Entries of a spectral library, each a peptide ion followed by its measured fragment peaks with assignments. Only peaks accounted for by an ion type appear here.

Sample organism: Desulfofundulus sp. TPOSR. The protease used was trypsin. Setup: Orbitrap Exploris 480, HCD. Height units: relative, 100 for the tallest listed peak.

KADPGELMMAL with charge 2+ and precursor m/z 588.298
104.053 = 88 Imm-M; 132.103 = 48 y1; 175.092 = 10 internal-MA-28; 203.087 = 13 internal-MA; 203.141 = 45 y2; 215.141 = 14 internal-EL-28
243.137 = 6 internal-EL; 284.126 = 6 internal-ADP; 315.169 = 16 b3; 334.182 = 9 y3; 356.192 = 5 b7^2; 397.212 = 8 internal-PGEL
487.231 = 7 b9^2; 528.252 = 7 internal-PGELM; 598.290 = 18 b6; 659.295 = 6 internal-PGELMM; 693.358 = 4 b7-18; 711.372 = 66 b7
824.399 = 5 b8-18; 842.414 = 100 b8; 861.422 = 5 y8; 973.450 = 52 b9; 1044.496 = 23 b10
Reliability: 0.99

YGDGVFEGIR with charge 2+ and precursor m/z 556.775
120.081 = 9 Imm-F; 136.076 = 100 Imm-Y; 175.120 = 8 y1; 193.098 = 10 a2; 221.093 = 14 b2; 329.147 = 4 internal-GDGV
336.121 = 9 b3; 345.227 = 14 y3; 393.142 = 6 b4; 474.271 = 11 y4; 621.339 = 63 y5; 720.408 = 11 y6
777.428 = 34 y7; 892.457 = 29 y8; 931.473 = 4 y9-18; 949.478 = 52 y9
Reliability: 0.99

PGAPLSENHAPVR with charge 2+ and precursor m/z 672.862
110.072 = 13 Imm-H; 155.082 = 26 b2; 175.120 = 15 y1; 226.120 = 30 b3; 371.241 = 22 y3; 442.278 = 13 y4
455.230 = 9 y8^2; 551.789 = 7 y10-17^2; 560.302 = 100 y10^2; 595.821 = 20 y11^2; 624.337 = 15 y12^2; 664.342 = 12 parent-17^2
693.383 = 10 y6; 822.427 = 11 y7; 909.459 = 32 y8; 974.468 = 8 b10; 1022.550 = 12 y9; 1119.596 = 50 y10
1247.658 = 8 y12
Reliability: 0.99

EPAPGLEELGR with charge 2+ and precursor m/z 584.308
141.103 = 4 internal-PA-28; 155.082 = 7 internal-PG; 169.098 = 3 internal-PA; 175.121 = 4 y1; 199.109 = 5 a2; 209.093 = 7 b2-18
226.120 = 2 internal-APG; 227.102 = 4 b2; 232.142 = 6 y2; 268.167 = 3 internal-PGL; 298.142 = 2 b3; 345.226 = 8 y3
377.185 = 3 b4-18; 397.211 = 3 internal-PGLE; 426.735 = 4 y8-18^2; 434.205 = 13 b5-18; 435.740 = 100 y8^2; 471.258 = 10 y9^2
474.269 = 11 y4; 526.252 = 2 internal-PGLEE; 603.312 = 28 y5; 716.400 = 13 y6; 755.408 = 2 y7-18; 773.418 = 34 y7
870.473 = 59 y8; 941.511 = 18 y9
Reliability: 0.99